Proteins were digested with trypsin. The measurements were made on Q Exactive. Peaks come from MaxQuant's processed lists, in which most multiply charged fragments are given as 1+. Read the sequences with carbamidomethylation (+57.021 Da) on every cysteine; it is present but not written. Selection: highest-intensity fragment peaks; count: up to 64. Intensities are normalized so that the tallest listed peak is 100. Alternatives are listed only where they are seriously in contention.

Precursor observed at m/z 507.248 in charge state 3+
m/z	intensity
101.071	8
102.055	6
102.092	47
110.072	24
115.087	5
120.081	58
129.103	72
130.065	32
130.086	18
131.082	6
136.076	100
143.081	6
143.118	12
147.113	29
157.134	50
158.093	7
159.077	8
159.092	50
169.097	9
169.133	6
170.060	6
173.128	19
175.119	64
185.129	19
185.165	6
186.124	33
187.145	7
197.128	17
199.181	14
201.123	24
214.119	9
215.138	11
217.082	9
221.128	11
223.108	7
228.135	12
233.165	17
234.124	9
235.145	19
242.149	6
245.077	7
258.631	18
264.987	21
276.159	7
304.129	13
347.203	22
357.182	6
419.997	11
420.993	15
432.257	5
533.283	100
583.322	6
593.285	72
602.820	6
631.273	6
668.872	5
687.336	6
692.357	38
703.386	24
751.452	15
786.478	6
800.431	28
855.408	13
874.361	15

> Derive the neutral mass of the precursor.
1518.722 Da, the result of (m/z minus 1.00728) times 3.

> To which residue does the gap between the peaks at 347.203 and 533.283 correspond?
A residue mass of 186.079, that of tryptophan (W), matches the observed gap of 186.080.

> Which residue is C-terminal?
Residue: arginine (R).

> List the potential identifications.
GSDKQDWGIWATR
Probability correct: 99%

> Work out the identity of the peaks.
175.119 (y(1)+); 347.203 (y(3)+); 533.283 (y(4)+); 703.386 (y(6)+); 631.273 (b(6)+); 874.361 (b(8)+); 158.093 (y(1)-NH3+); 258.631 (y(4)-NH3++); 101.071 (imm. Q); 159.092 (imm. W)